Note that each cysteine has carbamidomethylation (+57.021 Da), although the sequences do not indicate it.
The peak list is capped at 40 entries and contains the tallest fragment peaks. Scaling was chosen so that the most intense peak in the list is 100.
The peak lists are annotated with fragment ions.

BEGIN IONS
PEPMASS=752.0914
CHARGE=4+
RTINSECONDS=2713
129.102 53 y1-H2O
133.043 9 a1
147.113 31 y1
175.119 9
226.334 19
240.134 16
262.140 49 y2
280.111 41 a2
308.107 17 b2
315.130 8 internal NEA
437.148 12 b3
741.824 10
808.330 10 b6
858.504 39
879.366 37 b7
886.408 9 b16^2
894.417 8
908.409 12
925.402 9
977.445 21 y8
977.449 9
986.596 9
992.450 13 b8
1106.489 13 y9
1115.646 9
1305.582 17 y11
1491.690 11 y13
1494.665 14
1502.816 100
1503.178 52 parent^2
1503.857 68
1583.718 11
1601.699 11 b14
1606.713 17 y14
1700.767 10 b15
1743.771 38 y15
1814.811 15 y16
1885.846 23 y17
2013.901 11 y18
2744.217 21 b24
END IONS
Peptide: CFEKNEAIQAAHDSVAQEGQCRVDDK, very strong
Modifications: only the fixed ones | Monoisotopic mass: 3004.3403 Da | Precursor error: -1.3 ppm | Share of listed intensity explained: 62% | Observed mass: 3004.336 Da

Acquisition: The sample was prepared from Rattus norvegicus. Conditions of this sample: strain: Brown Norway; material: visual cortex; treatment: orchiectomy. Protease: trypsin. Measurements were performed with Orbitrap Exploris 480 as the instrument.